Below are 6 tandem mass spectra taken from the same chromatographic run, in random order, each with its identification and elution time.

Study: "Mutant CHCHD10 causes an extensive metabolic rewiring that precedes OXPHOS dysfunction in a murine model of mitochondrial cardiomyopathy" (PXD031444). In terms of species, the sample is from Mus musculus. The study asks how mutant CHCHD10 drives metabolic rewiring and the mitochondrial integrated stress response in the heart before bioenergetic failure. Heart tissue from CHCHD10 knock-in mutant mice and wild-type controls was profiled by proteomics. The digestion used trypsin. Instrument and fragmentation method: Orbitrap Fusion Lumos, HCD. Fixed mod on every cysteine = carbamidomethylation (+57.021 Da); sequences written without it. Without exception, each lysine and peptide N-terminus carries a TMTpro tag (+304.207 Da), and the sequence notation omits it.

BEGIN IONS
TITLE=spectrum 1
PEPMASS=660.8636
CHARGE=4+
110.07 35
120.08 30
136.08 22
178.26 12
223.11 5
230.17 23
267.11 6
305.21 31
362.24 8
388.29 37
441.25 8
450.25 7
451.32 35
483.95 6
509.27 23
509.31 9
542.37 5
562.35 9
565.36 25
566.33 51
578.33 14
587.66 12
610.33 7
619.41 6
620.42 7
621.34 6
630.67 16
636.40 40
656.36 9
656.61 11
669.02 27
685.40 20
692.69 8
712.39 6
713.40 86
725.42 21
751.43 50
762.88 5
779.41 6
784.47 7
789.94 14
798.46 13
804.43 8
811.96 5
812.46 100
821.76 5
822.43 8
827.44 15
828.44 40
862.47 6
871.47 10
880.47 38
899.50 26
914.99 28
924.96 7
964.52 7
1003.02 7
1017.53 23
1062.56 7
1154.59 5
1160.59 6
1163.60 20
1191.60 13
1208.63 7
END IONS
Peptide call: GFGFVSYEKHEDANK [99%]
Ion assignments: imm. H (110.07); imm. F (120.08); imm. Y (136.08); int HE (267.11); whole tag (305.21); b1 (362.24); y1 (451.32); y7+++ (483.95); y6++ (509.27); b2 (509.31); int EK (562.35); y2 (565.36); b3 (566.33); b10+++ (587.66); y10+++ (610.33); b11+++ (630.67); y3 (636.40); parent-H2O++++ (656.36); parent-NH3++++ (656.61); b12+++ (669.02); a4 (685.40); b13+++ (692.69); b4 (713.40); y7++ (725.42); y4 (751.43); a5 (784.47); y8++ (789.94); b5 (812.46); int YEKH (862.47); y9++ (871.47); y5 (880.47); b6 (899.50); y10++ (914.99); y11++ (964.52); b12++ (1003.02); y6 (1017.53); b7 (1062.56); b8 (1191.60)
tR = 52.6 min

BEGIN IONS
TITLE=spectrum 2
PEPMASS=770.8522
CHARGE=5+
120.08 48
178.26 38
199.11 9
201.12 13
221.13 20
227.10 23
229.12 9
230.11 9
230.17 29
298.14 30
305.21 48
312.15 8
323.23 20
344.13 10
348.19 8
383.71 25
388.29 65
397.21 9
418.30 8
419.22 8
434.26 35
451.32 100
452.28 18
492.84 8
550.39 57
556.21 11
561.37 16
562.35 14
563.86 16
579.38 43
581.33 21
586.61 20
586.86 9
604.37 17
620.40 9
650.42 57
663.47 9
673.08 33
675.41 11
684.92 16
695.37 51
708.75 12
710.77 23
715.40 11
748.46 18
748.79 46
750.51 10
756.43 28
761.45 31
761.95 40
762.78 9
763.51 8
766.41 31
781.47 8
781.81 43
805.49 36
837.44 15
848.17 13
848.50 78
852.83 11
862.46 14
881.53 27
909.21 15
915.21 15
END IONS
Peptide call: LFEKLESEKLNVAEVTQSEIAQK [99%]
Ion assignments: imm. F (120.08); whole tag (305.21); b1 (418.30); y1 (451.32); y2-H2O (561.37); y2-NH3 (562.35); b4++ (563.86); y2 (579.38); b5++ (620.40); y3 (650.42); b9+++ (673.08); b6++ (684.92); b10+++ (710.77); b11+++ (748.79); b12+++ (781.81); b13+++ (805.49); b14+++ (848.50); b15+++ (881.53); b16+++ (915.21)
tR = 102.1 min

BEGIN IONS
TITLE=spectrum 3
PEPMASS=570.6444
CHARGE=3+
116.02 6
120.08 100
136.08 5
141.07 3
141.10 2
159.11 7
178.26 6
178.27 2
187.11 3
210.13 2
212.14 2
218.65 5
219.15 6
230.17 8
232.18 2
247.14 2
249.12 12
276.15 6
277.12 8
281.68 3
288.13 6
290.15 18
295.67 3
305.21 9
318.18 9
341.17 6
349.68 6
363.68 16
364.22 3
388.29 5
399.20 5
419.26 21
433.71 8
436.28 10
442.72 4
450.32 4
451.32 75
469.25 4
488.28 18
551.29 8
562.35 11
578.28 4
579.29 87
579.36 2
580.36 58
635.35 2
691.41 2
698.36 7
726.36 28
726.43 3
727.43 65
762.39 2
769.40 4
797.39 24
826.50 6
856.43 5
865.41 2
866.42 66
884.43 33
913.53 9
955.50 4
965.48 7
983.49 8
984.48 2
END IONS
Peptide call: NCFASVFEK [99%]
Ion assignments: imm. F (120.08); int SV-CO (159.11); int SV (187.11); int VF-CO (219.15); int VF (247.14); int FE-CO (249.12); int FE (277.12); y2-H2O++ (281.68); whole tag (305.21); y3++ (364.22); b1 (419.26); y1 (451.32); a2 (551.29); y2-H2O (562.35); b2 (579.29); y2 (580.36); a3 (698.36); b3 (726.36); y3 (727.43); a4 (769.40); b4 (797.39); y4 (826.50); a5 (856.43); b5-H2O (866.42); b5 (884.43); y5 (913.53); a6 (955.50); b6-H2O (965.48); b6 (983.49)
tR = 69.9 min

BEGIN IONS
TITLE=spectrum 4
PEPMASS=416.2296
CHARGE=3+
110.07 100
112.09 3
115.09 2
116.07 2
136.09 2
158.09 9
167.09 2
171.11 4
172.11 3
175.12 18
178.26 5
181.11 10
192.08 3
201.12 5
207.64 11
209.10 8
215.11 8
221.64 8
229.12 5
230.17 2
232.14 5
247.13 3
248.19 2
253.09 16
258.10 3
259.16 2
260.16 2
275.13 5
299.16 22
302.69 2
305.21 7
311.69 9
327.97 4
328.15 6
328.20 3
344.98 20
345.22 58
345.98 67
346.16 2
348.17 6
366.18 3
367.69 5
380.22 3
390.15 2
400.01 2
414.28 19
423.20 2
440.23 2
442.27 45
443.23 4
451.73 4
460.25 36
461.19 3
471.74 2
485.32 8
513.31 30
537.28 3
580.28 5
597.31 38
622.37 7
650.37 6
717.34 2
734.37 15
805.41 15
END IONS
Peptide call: HAHHDLGR [99%]
Ion assignments: imm. H (110.07); imm. R-NH3 (112.09); y1-NH3 (158.09); int LG (171.11); y1 (175.12); int AH-CO (181.11); int DL-CO (201.12); int AH (209.10); y2-NH3 (215.11); b1++ (221.64); int DL (229.12); y2 (232.14); int HH-CO (247.13); int HD (253.09); int HH (275.13); y5++ (299.16); whole tag (305.21); y3-NH3 (328.20); y3 (345.22); int AHH (346.16); int HDL (366.18); y6++ (367.69); int HHD (390.15); a1 (414.28); int HDLG (423.20); b1 (442.27); y4-NH3 (443.23); b5++ (451.73); y4 (460.25); int AHHD (461.19); a2 (485.32); b2 (513.31); y5-NH3 (580.28); y5 (597.31); a3 (622.37); b3 (650.37); y6-NH3 (717.34); y6 (734.37); y7 (805.41)
tR = 8.7 min

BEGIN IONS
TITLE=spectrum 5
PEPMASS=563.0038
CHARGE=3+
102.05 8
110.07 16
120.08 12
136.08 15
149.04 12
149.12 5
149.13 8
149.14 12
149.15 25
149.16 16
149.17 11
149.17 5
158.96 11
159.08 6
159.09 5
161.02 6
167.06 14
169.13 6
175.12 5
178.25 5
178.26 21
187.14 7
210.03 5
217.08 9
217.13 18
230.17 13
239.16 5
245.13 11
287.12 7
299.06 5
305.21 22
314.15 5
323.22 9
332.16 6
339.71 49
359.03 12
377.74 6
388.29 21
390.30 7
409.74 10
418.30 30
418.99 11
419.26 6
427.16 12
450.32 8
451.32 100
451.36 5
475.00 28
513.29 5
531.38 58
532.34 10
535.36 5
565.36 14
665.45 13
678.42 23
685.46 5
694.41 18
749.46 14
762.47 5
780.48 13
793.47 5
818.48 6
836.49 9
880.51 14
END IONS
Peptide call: ILM(+15.99)ASADTLK [99%]
Ion assignments: whole tag (305.21); int LM(+15.99)A (332.16); a1 (390.30); b1 (418.30); y1 (451.32); b2 (531.38); y3 (665.45); b3 (678.42); b4-CH4SO (685.46); b4 (749.46); y4-H2O (762.47); y4 (780.48); b5-H2O (818.48); b5 (836.49)
tR = 63.0 min

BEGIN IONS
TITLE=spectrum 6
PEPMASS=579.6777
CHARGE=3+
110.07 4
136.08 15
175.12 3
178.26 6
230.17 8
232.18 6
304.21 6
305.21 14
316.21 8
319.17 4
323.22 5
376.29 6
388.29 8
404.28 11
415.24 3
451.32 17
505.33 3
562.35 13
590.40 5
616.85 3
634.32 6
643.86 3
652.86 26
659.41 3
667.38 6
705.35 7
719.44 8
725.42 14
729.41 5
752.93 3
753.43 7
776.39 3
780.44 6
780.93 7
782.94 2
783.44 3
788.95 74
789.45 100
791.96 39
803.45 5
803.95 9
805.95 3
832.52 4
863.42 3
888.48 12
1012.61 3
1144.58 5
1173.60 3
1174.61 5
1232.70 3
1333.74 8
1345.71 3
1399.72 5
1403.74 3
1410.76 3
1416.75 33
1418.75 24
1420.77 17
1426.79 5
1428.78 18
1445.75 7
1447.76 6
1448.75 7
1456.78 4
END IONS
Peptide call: VTGYYIERK [99%]
Ion assignments: imm. Y (136.08); y2++ (304.21); whole tag (305.21); a1 (376.29); b1 (404.28); y1 (451.32); b2 (505.33); b3 (562.35); y2-NH3 (590.40); y7++ (616.85); b8++ (643.86); y8++ (667.38); y3-NH3 (719.44); b4 (725.42); y4-NH3 (832.52); b5 (888.48); y5 (1012.61); y7 (1232.70); y8 (1333.74)
tR = 43.7 min